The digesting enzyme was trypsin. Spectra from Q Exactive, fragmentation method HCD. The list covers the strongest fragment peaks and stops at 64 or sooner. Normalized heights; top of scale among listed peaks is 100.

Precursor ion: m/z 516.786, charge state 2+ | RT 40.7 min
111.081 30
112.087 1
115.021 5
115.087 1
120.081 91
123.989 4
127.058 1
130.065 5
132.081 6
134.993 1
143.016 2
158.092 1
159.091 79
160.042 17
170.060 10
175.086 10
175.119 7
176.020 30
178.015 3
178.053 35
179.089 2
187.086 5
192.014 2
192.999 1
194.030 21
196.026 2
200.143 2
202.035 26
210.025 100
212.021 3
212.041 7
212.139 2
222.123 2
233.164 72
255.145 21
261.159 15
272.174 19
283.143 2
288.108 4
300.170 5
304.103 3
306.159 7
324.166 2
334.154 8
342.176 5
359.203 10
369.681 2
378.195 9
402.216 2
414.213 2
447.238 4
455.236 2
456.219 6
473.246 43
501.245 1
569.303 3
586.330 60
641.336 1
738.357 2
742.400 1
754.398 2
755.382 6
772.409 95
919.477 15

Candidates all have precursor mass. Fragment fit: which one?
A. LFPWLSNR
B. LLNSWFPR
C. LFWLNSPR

The answer is C. b and y ions matched to peaks: 4 for A, 3 for B and 9 for C.

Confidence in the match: very strong
Peak annotations: 772.409 y6 | 120.081 imm. F | 159.091 imm. W | 233.164 a2 | 586.330 y5 | 473.246 y4 | 255.145 y2-NH3 | 272.174 y2 | 919.477 y7 | 261.159 b2 | 359.203 y3 | 378.195 y6-NH3++ | 334.154 FW internal | 175.119 y1 | 306.159 FW-CO internal | 456.219 y4-NH3 | 755.382 y6-NH3 | 300.170 WL internal | 342.176 y3-NH3 | 447.238 b3 | 569.303 y5-NH3 | 414.213 WLN internal | 455.236 y4-H2O | 754.398 y6-H2O | 501.245 WLNS internal | 112.087 imm. R-NH3 | 158.092 y1-NH3